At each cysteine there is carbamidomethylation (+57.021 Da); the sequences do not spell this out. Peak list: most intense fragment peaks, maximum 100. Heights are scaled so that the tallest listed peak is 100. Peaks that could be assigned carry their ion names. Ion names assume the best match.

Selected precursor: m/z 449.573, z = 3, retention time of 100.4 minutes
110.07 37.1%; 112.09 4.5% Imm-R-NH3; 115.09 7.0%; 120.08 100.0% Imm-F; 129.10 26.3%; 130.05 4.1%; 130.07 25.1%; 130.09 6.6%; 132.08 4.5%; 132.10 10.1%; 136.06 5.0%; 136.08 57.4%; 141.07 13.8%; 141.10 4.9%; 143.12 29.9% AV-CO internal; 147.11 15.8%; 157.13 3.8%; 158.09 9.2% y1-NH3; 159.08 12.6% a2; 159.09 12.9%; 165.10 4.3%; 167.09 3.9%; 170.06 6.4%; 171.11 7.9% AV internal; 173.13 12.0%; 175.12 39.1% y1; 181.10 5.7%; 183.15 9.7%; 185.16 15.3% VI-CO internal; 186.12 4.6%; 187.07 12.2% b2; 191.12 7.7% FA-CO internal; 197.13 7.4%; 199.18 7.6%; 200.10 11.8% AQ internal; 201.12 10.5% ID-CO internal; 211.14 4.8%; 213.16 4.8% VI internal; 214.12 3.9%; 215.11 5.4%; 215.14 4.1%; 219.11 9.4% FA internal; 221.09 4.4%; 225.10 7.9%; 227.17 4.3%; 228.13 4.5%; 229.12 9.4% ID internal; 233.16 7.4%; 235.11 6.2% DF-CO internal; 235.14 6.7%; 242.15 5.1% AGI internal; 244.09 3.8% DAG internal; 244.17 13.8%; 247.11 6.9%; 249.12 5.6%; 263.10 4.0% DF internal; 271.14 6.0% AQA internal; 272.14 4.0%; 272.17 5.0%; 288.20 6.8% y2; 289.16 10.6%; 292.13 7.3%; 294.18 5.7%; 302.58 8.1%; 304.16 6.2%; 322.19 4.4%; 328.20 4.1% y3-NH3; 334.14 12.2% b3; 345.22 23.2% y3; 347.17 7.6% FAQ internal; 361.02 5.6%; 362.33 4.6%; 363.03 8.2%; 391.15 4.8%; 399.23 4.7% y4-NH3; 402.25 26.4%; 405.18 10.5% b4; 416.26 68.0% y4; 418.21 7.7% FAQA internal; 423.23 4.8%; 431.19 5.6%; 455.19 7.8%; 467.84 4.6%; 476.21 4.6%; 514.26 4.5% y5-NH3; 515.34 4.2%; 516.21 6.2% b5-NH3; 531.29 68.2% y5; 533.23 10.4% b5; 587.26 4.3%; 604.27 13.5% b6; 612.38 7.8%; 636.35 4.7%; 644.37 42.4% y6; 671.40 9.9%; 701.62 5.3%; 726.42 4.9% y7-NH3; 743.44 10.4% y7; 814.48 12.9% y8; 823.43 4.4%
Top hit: ADFAQAVIDAGIR
How sure: 99%
Elemental formula: C59H95N17O19; Theoretical neutral mass: 1345.6990 Da; Share of listed intensity explained: 54%; Cleavages seen: 11 of 12; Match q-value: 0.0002; Organism: Tenebrio molitor; Measured neutral mass: 1345.697 Da

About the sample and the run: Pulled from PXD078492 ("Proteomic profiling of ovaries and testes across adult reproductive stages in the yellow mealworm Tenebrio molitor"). The origin of the sample is Tenebrio molitor. Cleavage enzyme: trypsin. Acquisition details: instrument Q Exactive HF, fragmentation HCD.